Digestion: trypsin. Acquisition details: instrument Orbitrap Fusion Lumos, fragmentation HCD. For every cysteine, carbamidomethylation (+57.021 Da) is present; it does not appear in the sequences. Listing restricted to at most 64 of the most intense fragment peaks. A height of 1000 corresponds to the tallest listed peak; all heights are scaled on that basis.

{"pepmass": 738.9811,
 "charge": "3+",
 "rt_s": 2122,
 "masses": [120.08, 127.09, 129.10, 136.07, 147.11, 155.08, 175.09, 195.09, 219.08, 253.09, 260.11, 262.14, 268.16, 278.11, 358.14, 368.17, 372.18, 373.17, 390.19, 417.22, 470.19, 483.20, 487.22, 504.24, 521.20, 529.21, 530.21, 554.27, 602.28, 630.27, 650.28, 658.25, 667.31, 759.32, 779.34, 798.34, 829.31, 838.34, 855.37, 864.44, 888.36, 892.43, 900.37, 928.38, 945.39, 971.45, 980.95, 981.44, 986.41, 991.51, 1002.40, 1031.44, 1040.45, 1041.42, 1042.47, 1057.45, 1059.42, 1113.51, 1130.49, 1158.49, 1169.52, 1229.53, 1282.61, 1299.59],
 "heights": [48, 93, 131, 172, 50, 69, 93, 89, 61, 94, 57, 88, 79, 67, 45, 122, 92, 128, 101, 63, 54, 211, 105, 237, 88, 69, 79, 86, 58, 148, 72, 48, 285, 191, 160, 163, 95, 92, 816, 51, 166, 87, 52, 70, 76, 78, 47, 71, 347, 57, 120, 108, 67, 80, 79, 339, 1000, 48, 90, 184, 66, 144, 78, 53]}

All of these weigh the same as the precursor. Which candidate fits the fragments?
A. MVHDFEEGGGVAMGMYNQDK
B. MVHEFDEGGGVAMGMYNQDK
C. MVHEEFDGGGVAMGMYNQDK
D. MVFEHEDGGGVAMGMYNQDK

Option A.

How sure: high
Fragment ions: y1 (147.11) | y2 (262.14) | y3 (390.19) | y4 (504.24) | y5 (667.31) | y6 (798.34) | y7 (855.37) | y8 (986.41) | y9 (1057.45) | b3 (368.17) | b4 (483.20) | b5 (630.27) | b6 (759.32) | b7 (888.36) | b8 (945.39) | b9 (1002.40) | b10 (1059.42) | b10++ (530.21) | b11 (1158.49) | b12 (1229.53) | y1-H2O (129.10) | y3-H2O (372.18) | y3-NH3 (373.17) | y4-NH3 (487.22) | y5-NH3 (650.28) | y7-NH3 (838.34) | b10-H2O (1041.42) | b10-H2O++ (521.20) | a5 (602.28) | a11 (1130.49) | HD internal (253.09) | AMG internal (260.11) | YN internal (278.11) | NQD internal (358.14) | F immonium (120.08) | Y immonium (136.07)